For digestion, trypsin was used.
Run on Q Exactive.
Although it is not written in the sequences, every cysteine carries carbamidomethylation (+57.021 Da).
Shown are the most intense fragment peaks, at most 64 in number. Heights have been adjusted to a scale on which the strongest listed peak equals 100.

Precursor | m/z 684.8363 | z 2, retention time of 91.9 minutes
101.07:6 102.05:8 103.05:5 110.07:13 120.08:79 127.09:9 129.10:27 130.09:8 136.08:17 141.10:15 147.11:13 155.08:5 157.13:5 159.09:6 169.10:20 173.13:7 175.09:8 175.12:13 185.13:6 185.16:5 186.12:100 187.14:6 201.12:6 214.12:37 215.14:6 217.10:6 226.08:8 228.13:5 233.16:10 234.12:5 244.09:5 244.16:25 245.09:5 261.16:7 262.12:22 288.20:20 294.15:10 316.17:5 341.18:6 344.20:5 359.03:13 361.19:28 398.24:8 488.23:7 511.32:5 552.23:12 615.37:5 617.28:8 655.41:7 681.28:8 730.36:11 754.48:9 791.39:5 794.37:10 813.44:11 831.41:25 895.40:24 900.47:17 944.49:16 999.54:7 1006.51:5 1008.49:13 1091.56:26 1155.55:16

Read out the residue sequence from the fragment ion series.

The 2+ precursor at m/z 684.8363 corresponds to a neutral mass of 1367.658 Da.

y series from the C-terminal end, starting value H2O + H+ (19.018):
y1 147.11: +128.09 = K
y2 294.15: +147.04 = M(+15.99)
y4 552.23: +258.08 = a gap consistent with E + E
y5 681.28: +129.05 = E
y7 895.40: +214.12 = a gap, perhaps L/I + T
y8 1008.49: +113.09 = L/I
y9 1155.55: +147.06 = F
Spacing between the final y ion and MH+: 213.12 = a gap, perhaps G + R, or N + V

Stepping through the b ions from the N-terminus, beginning from a proton (1.007):
b2 214.12: +213.11 = a gap, perhaps G + R, or N + V
b3 361.19: +147.07 = F

These singly charged ions give only part of the sequence: {213.11}FL{214.12}E{258.08}M(ox)K. Mass does not tell L from I, so L stands for either.

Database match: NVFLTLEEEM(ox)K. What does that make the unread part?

213.11 = NV (calculated 213.111)
214.12 = TL (calculated 214.132)
258.08 = EE (calculated 258.085)
Calculated mass 1367.664 Da; observed 1367.658 Da.

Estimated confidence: 99%
Ion assignments:
- y1, 147.11
- y2, 294.15
- y4, 552.23
- y5, 681.28
- y7, 895.40
- y8, 1008.49
- y9, 1155.55
- b2, 214.12
- b3, 361.19
- y1-H2O, 129.10
- y1-NH3, 130.09
- y4-CH4SO, 488.23
- y5-CH4SO, 617.28
- y6-CH4SO, 730.36
- y7-CH4SO, 831.41
- y8-CH4SO, 944.49
- y9-CH4SO, 1091.56
- a2, 186.12
- int(LT-CO), 187.14
- int(LT), 215.14
- int(FL-CO), 233.16
- int(FL), 261.16
- immonium E, 102.05
- immonium F, 120.08